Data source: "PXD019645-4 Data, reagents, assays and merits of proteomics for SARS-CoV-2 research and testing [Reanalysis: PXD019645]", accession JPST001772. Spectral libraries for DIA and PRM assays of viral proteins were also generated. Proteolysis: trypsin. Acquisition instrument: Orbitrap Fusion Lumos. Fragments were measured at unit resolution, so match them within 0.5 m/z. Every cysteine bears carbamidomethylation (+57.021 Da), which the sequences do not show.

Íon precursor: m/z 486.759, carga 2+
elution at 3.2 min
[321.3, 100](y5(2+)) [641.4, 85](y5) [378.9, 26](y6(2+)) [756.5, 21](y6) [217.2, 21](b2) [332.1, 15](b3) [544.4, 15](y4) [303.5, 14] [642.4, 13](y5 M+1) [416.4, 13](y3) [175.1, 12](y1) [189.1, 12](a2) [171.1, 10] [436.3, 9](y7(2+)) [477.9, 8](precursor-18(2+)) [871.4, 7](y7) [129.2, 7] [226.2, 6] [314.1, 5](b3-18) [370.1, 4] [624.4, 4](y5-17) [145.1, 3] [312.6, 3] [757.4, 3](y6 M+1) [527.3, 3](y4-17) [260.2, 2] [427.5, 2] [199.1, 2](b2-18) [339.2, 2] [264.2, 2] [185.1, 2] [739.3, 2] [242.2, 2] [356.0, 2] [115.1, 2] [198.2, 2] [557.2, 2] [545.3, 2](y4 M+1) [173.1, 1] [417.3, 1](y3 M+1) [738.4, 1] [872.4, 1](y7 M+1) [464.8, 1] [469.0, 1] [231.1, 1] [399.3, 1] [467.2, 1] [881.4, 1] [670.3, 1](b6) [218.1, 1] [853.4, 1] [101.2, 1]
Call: TDDPQLKR, firm
Elemental formula: C40H69N13O15; Calculated mass: 971.5036 Da; Intensity explained: 82%; Bonds covered: 7 of 7; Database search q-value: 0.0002; Residues whose order the peaks leave open: none